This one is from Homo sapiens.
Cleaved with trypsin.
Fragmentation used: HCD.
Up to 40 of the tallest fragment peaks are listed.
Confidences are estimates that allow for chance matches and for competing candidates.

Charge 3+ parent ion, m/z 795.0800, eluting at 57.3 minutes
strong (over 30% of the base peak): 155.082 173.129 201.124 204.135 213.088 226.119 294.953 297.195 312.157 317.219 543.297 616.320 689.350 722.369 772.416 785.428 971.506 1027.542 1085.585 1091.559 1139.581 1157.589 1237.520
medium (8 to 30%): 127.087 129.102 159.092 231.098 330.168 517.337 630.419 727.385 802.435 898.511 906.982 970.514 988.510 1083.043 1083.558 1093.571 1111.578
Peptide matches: {"SLQNQRPLSESGPDNELSILGK with an M+1 precursor": 0.55, "SLQ(deam)NQRPLSESGPDNELSILGK": 0.30}
Protein: E3 ubiquitin-protein ligase RNF135 (RNF135, Q8IUD6)
Residues: 151-172
Protein's organism: Homo sapiens
Precursor neutral mass: 2382.218 Da (M+1 peak)
Ion assignments (best match): 173.129 [a(2)] | 204.135 [y(2)] | 1027.542 [y(19)^2] | 312.157 [b(3)-NH3] | 971.506 [y(9)-NH3] | 543.297 [y(10)^2] | 201.124 [b(2)] | 213.088 [int. PD] | 689.350 [b(13)-NH3^2] | 155.082 [int. GP] | 317.219 [y(3)] | 1139.581 [y(21)-NH3^2] | 1091.559 [y(20)^2] | 1085.585 [y(10)] | 727.385 [b(6)] | 630.419 [y(6)] | 970.514 [y(18)^2] | 127.087 [int. GP-CO] | 1083.043 [y(20)-NH3^2] | 517.337 [y(5)] | 129.102 [y(1)-H2O] | 330.168 [int. LSE]